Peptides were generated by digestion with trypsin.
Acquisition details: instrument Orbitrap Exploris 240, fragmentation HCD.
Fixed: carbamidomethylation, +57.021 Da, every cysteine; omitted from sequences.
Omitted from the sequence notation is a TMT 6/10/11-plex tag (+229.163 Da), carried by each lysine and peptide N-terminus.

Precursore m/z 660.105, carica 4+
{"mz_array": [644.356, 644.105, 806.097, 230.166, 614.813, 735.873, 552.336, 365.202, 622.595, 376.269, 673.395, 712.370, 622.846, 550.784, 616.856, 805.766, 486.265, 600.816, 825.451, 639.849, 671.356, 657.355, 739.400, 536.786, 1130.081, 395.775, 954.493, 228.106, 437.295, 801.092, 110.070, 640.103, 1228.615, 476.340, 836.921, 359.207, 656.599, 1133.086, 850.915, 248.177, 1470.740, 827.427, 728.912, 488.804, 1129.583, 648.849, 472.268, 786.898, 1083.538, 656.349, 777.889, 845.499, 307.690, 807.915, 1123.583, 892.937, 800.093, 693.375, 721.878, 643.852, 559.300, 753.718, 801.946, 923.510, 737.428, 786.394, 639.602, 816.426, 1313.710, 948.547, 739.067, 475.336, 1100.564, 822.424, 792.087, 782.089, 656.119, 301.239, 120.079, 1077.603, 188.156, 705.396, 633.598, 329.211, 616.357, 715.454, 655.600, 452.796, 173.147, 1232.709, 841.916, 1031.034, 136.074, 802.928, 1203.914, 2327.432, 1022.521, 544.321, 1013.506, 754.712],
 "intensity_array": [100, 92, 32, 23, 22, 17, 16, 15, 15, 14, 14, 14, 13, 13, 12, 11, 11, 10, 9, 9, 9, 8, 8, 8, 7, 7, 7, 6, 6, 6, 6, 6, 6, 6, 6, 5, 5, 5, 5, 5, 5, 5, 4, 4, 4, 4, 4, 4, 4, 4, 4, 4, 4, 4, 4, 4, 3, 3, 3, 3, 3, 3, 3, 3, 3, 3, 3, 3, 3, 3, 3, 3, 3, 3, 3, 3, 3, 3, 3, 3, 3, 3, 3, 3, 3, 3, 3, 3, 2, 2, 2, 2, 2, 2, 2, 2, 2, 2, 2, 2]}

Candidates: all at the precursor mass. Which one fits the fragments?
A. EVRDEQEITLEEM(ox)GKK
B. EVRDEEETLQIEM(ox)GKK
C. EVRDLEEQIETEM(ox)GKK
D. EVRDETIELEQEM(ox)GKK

C, i.e. EVRDLEEQIETEM(ox)GKK.

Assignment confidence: 0.99
Peaks accounted for: y1 = 376.269, y3++ = 395.775, y7++ = 648.849, y8++ = 705.396, b1 = 359.207, b3++ = 307.690, b4++ = 365.202, b6++ = 486.265, b7 = 1100.564, b7++ = 550.784, b8 = 1228.615, b8++ = 614.813, b9++ = 671.356, b10 = 1470.740, b10++ = 735.873, b11++ = 786.394, b12++ = 850.915, b15+++ = 754.712, y7-CH4SO = 1232.709, y7-CH4SO++ = 616.856, y7-H2O++ = 639.849, y8-CH4SO++ = 673.395, b4-NH3 = 712.370, b5-NH3 = 825.451, b6-NH3 = 954.493, b7-NH3 = 1083.538, b11-NH3++ = 777.889, b12-H2O++ = 841.916, p-CH4SO++++ = 644.105, p-H2O++++ = 655.600, whole tag = 230.166, p-CH4SO++++ isotope = 644.356, b11++ isotope = 786.898